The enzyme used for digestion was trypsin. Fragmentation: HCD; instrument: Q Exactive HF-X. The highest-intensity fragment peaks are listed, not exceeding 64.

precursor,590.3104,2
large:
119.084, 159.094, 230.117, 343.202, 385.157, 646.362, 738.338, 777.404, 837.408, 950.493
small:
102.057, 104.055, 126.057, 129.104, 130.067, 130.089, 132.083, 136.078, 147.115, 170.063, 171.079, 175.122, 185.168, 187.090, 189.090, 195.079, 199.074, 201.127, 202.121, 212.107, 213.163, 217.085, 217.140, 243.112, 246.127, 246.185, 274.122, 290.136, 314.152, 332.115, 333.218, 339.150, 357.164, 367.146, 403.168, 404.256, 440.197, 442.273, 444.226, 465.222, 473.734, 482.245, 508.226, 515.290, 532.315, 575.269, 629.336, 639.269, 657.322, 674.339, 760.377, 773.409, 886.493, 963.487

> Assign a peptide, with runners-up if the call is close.
TQIVVMGM(ox)ER
Certainty: good, 90%
Runners-up: none close

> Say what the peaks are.
102.057 immonium E; 104.055 immonium M; 175.122 y1+; 202.121 a2+; 212.107 b2-H2O+; 230.117 b2+; 343.202 b3+; 442.273 b4+; 444.226 y4-CH4SO+; 508.226 y4+; 575.269 y5-CH4SO+; 639.269 y5+; 674.339 y6-CH4SO+; 738.338 y6+; 773.409 y7-CH4SO+; 837.408 y7+; 886.493 y8-CH4SO+; 950.493 y8+
Probable co-eluting peptide: ESWMNQASVK [z=2] - 147.115 y1+; 217.085 b2+; 246.185 y2+; 333.218 y3+; 403.168 b3+; 404.256 y4+; 532.315 y5+; 646.362 y6+; 777.404 y7+; 963.487 y8+